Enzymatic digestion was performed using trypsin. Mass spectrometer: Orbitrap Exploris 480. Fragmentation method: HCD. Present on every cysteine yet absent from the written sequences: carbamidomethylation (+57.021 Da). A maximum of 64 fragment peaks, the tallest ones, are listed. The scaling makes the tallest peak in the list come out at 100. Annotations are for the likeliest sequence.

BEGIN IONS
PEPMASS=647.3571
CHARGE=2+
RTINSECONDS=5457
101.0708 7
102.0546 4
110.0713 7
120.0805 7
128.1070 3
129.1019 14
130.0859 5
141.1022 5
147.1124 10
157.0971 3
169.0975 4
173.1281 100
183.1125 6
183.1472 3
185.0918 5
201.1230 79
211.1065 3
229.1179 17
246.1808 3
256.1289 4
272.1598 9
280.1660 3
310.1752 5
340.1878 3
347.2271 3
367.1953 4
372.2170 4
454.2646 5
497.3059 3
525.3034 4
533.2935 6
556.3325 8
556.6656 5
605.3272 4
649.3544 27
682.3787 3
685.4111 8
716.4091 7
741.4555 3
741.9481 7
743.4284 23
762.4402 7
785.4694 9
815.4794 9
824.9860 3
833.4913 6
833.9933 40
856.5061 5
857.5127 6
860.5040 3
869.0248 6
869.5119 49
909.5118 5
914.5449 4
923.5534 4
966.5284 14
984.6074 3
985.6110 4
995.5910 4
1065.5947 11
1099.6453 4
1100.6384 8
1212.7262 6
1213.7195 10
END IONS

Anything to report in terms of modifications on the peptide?
Nope.

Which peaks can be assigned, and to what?
y1 (147.1124); y2 (310.1752); y5 (649.3544); y6 (762.4402); y7 (909.5118); y8 (966.5284); y9 (1065.5947); b2 (229.1179); y1-H2O (129.1019); y1-NH3 (130.0859); b2-H2O (211.1065); b4-H2O (367.1953); a1 (102.0546); a2 (201.1230); internal PLE (340.1878); imm(F) (120.0805)

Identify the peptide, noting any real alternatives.
EVVGFIPLEYK
Conf.: 0.99
Likely co-fragmented peptide: TVAPSLGVLDKLPIGETVK, charge 3, m/z 646.38; its peaks: y2 (246.1808); b3 (272.1598); y3 (347.2271); y5 (533.2935); y7 (743.4284); y9 (984.6074)